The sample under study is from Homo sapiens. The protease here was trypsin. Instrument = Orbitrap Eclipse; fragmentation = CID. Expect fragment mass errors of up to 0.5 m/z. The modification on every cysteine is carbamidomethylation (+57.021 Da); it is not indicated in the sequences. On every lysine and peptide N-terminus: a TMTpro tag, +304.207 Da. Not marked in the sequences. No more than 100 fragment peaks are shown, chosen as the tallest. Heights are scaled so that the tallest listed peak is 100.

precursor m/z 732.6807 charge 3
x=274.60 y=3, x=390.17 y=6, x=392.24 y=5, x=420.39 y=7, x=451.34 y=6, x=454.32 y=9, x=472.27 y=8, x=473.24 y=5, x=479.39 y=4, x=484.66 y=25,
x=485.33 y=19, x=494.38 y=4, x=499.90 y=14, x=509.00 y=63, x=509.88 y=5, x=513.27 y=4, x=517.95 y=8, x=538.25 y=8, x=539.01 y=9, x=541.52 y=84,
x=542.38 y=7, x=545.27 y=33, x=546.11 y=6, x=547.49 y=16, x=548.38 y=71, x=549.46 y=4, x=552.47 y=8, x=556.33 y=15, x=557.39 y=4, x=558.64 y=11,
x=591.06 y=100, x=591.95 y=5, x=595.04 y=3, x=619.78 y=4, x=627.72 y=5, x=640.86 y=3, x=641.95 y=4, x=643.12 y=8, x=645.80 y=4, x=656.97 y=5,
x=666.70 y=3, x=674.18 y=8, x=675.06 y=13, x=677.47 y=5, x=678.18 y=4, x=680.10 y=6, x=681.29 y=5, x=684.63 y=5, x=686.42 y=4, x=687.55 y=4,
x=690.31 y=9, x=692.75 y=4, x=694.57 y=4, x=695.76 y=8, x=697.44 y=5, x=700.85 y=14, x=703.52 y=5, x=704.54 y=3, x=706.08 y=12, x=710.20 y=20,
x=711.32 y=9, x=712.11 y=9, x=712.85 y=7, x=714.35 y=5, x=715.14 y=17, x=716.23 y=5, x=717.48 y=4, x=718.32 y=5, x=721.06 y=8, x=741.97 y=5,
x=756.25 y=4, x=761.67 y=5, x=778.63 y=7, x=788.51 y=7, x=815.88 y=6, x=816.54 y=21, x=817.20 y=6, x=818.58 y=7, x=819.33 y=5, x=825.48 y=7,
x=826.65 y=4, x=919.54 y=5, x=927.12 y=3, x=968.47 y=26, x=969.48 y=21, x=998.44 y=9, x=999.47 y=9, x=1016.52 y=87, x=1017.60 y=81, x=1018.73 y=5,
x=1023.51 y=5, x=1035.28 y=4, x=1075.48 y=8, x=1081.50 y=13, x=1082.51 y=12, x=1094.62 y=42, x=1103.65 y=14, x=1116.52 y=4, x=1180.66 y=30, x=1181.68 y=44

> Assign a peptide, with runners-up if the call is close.
EM[Oxidation]EEELVPTGSEPGDTR
ID confidence: confident

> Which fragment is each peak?
b7++: 591.06
y10: 1016.52
b6++: 541.52
y10++: 509.00
y5: 545.27
b7: 1180.66
b5: 968.47
y10-H2O++: 499.90
b6: 1081.50
y11++: 558.64
y10-H2O: 998.44
b9++: 690.31
y5 13C: 546.11
y9: 919.54

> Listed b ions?
b5, b6, b7 and b9.

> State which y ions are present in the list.
y5, y9, y10 and y11.

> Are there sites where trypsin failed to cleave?
No missed cleavages.